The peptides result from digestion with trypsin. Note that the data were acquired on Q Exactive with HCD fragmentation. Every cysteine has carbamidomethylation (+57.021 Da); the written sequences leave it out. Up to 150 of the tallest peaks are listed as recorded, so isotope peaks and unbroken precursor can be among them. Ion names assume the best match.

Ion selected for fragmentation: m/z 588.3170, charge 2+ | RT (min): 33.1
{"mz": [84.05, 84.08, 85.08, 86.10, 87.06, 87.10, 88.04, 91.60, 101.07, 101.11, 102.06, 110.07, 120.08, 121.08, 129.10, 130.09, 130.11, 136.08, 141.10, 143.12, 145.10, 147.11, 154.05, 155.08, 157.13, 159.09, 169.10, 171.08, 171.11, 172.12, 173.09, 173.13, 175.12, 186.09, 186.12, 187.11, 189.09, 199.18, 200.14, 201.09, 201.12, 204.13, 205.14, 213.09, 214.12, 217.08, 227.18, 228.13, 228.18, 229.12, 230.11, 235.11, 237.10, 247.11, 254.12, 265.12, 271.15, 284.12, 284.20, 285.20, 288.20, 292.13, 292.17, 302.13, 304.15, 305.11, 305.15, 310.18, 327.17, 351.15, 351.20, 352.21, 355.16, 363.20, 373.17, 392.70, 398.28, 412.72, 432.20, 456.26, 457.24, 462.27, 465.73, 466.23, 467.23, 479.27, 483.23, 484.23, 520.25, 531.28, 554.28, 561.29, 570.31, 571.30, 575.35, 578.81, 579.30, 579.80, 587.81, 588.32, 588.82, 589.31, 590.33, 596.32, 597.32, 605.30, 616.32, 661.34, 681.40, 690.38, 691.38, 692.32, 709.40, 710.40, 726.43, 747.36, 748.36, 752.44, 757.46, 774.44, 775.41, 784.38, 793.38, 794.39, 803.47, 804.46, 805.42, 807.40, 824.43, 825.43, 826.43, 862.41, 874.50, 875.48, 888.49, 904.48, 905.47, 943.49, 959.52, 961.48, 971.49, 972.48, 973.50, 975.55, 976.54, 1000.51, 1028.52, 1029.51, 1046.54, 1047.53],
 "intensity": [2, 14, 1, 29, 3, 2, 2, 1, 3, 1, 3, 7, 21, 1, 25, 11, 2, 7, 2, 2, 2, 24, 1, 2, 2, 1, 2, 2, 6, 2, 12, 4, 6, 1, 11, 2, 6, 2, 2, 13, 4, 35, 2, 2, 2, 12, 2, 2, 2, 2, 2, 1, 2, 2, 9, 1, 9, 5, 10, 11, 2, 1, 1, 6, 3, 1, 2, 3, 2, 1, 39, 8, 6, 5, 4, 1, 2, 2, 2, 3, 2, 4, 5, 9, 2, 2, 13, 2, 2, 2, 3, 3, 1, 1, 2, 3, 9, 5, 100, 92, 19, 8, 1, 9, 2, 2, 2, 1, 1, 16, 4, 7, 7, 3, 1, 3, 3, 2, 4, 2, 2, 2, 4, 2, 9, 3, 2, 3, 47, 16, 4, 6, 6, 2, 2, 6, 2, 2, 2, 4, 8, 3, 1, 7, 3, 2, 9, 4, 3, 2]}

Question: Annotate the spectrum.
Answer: 175.12 = y1 | 363.20 = y3 | 462.27 = y4 | 575.35 = y5 | 690.38 = y6 | 803.47 = y7 | 874.50 = y8 | 975.55 = y9 | 201.09 = b2 | 302.13 = b3 | 373.17 = b4 | 479.27 = y9-H2O++ | 284.12 = b3-H2O | 355.16 = b4-H2O | 173.09 = a2 | 588.32 = parent++ | 84.05 = immonium E-H2O | 86.10 = immonium L/I | 102.06 = immonium E | 87.10 = immonium L/I isotope | 588.82 = parent++ isotope | 691.38 = y6 isotope | 804.46 = y7 isotope

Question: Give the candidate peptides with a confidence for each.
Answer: AETAIS(+27.99)LVSTR
Probability correct: 90%

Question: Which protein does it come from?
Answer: Uncharacterized protein (PSYICH_LOCUS665, A0A9P0CKB1), residues 522 to 532.

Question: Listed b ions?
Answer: b2, b3 and b4.

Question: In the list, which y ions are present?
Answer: y1, y3, y4, y5, y6, y7, y8 and y9.